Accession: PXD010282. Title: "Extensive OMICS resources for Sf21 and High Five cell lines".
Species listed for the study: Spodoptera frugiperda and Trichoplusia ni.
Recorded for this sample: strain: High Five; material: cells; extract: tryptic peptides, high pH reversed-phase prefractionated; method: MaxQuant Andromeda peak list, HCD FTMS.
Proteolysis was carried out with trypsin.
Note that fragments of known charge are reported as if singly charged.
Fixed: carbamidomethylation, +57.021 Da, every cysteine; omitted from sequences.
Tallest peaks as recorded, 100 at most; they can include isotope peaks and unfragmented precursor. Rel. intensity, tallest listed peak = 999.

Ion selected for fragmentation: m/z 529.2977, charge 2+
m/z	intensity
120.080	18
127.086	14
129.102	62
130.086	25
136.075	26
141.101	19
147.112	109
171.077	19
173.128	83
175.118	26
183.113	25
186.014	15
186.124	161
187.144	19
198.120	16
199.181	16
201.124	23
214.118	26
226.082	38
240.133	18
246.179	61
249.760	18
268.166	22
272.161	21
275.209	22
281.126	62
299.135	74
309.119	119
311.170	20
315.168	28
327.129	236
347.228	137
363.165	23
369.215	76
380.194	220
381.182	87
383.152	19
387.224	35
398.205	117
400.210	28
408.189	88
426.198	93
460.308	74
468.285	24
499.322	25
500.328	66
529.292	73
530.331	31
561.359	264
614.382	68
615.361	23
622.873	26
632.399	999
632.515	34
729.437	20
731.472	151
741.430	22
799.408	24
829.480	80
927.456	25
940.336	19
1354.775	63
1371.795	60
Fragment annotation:
147.112,y1+ +K
246.179,y2+ +V
347.228,y3+ +T
460.308,y4+ +L
561.359,y5+ +T
632.399,y6+ +A
731.472,y7+ +V
226.082,b2+ +(-17.03)-QN
327.129,b3+ +T
426.198,b4+ +V
129.102,y1-H2O+
130.086,y1-NH3+
614.382,y6-H2O+
615.361,y6-NH3+
309.119,b3-H2O+
408.189,b4-H2O+
299.135,a3+
398.205,a4+
173.128,int(TV-CO)
183.113,int(TV-H2O)
201.124,int(TV)
272.161,int(TVA)
315.168,int(NTV)
387.224,int(ATLT)
What it could be:
* (-17.03)-QNTVATLTVK, secure
Modified residues: cyclisation to pyroglutamate on the N-terminus
Chemical formula: C46H80N12O16
Error: -0.6 ppm
Bond coverage: 8 of 9
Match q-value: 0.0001
Source protein: Protein regulator of cytokinesis 1-like isoform X1 (LOC113495754, A0A7E5VQA7)
Position in protein: 727-736
Species: Trichoplusia ni
Neutral mass: 1056.581 Da
Order not shown by the fragments: Q1-N2